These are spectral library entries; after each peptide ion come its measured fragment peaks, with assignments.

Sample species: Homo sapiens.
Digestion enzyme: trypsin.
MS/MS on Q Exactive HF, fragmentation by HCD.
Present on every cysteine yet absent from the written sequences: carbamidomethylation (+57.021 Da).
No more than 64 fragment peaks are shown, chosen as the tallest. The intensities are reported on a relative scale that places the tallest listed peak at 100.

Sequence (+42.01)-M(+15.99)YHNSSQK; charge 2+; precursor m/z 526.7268
126.055	6	?
129.066	5	?
129.102	100	y1-H2O
130.086	35	y1-NH3
136.076	47	Imm-Y
138.055	6	?
147.113	53	y1
156.077	7	?
158.092	5	?
162.058	6	a1
162.076	6	?
168.065	10	?
175.119	9	?
181.047	6	?
190.053	80	b1
239.105	9	?
240.134	18	?
252.109	6	internal HN
257.161	8	y2-H2O
258.144	14	y2-NH3
273.135	10	y5-H2O²⁺
275.171	8	y2
284.103	6	?
301.129	17	internal YH
312.182	5	?
342.160	6	y6-NH3²⁺
347.145	7	?
350.672	30	y6²⁺
362.202	9	y3
395.048	6	?
398.181	9	?
402.141	9	?
415.172	7	internal YHN
423.692	7	y7-NH3²⁺
426.176	14	b3-CH4SO
429.036	7	?
432.204	26	y7²⁺
449.235	13	y4
462.181	11	a3
462.245	5	?
485.721	9	?
486.215	10	?
490.173	11	b3
494.727	65	parent-CH4SO²⁺
502.203	6	internal YHNS
540.219	15	b4-CH4SO
546.252	8	y5-NH3
563.278	39	y5
589.237	5	?
604.218	12	b4
627.251	8	b5-CH4SO
683.311	8	y6-NH3
691.250	12	b5
696.273	10	?
700.337	35	y6
714.284	8	b6-CH4SO
742.261	7	?
760.271	15	b6-H2O
778.284	9	b6
795.308	6	?
824.332	7	?
842.341	6	b7-CH4SO
843.333	5	?
863.399	34	y7
Confidence: 99%

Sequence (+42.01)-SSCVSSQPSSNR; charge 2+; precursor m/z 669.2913
129.102	16	?
130.050	3	b1
130.086	3	?
133.043	5	Imm-C(cam)
136.062	37	?
136.075	10	?
147.113	5	?
149.045	17	?
152.057	100	?
156.052	3	?
156.077	7	?
157.134	3	?
167.055	10	?
175.119	9	y1
198.088	3	?
199.071	4	b2-H2O
204.135	3	?
213.123	4	?
216.098	5	?
221.084	9	?
222.085	3	?
225.043	11	?
226.043	3	?
226.083	4	?
227.040	3	?
228.208	6	?
234.109	3	?
239.095	8	?
241.091	3	?
268.093	12	?
285.010	13	?
286.103	12	?
287.007	5	?
299.062	6	?
300.062	3	?
301.059	4	?
312.049	3	?
330.059	4	?
341.018	10	?
342.017	12	?
343.015	12	?
355.070	15	?
357.069	12	?
359.028	46	?
359.101	9	b3-H2O
361.026	50	?
377.113	4	b3
385.172	8	?
424.186	3	?
429.089	5	?
431.087	10	?
452.257	8	?
463.228	3	y4
543.251	4	y5-NH3
560.279	30	y5
633.254	3	?
648.259	4	?
651.003	3	?
651.361	3	?
688.336	4	y6
775.367	11	y7
862.400	31	y8
903.506	7	?
961.468	8	y9
Confidence: 99%